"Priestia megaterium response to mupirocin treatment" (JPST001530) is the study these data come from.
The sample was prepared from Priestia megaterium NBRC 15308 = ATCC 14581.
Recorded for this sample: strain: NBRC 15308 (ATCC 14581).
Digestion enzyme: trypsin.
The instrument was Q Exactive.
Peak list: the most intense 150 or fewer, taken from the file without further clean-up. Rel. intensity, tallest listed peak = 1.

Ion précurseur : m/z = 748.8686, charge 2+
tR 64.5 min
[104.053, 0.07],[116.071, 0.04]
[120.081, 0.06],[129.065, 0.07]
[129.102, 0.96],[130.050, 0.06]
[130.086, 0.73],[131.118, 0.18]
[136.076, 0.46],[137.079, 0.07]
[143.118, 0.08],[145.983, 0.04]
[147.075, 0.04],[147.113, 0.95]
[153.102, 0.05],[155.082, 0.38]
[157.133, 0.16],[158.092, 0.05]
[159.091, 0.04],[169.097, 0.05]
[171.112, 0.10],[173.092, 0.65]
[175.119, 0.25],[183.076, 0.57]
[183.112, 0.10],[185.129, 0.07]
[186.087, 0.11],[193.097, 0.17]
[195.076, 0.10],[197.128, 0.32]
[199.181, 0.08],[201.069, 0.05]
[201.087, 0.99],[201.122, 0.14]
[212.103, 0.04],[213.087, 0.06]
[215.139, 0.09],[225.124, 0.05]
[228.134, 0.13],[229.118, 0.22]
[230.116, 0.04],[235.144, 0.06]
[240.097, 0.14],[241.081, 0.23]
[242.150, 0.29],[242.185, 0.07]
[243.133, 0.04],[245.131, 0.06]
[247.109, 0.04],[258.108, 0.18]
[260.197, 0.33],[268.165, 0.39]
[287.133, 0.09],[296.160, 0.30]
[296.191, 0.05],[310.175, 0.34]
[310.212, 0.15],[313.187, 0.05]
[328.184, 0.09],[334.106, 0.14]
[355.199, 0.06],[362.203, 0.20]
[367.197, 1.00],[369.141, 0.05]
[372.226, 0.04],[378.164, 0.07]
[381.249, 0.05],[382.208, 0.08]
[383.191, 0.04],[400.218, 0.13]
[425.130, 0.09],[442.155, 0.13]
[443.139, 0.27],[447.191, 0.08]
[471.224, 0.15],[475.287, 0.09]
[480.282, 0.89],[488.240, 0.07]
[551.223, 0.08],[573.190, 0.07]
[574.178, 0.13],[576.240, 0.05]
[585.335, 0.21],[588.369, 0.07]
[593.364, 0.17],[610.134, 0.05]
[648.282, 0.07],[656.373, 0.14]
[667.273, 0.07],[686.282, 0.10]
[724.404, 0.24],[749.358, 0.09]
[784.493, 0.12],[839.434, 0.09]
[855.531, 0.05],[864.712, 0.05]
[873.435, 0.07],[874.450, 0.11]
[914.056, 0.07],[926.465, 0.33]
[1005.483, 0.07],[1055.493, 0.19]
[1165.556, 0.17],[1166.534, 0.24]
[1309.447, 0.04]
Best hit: EAIQESDMIIGYK - 0.99
Modified residues: none
Formula: C65H105N15O23S
Monoisotopic mass: 1495.7228 Da
Precursor mass error: -0.1 ppm
Explained intensity: 57%
Bond coverage: 9 of 12
Neutral mass: 1495.723 Da
Peak labels:
104.053  imm M
129.102  y1-18
130.086  y1-17
136.076  imm Y
137.079  imm Y 13C
143.118  int IG-28
147.113  y1
157.133  int AI-28
171.112  int IG
173.092  a2
183.076  b2-18
185.129  int AI
201.087  b2
240.097  int QE-18
242.150  int IQ
245.131  int MI
258.108  int QE
296.160  b3-18
310.175  y2
313.187  int AIQ
334.106  int SDM
367.197  y3
447.191  int SDMI
480.282  y4
593.364  y5
724.404  y6
839.434  y7
926.465  y8
1165.556  y10-18
1166.534  y10-17
Probably mixed in: ITANLQAPVIINTK/2 at m/z 748.45, with b2 215.139, y3 362.203, b4 400.218, y4 475.287, y5 588.369, y7 784.493, y8 855.531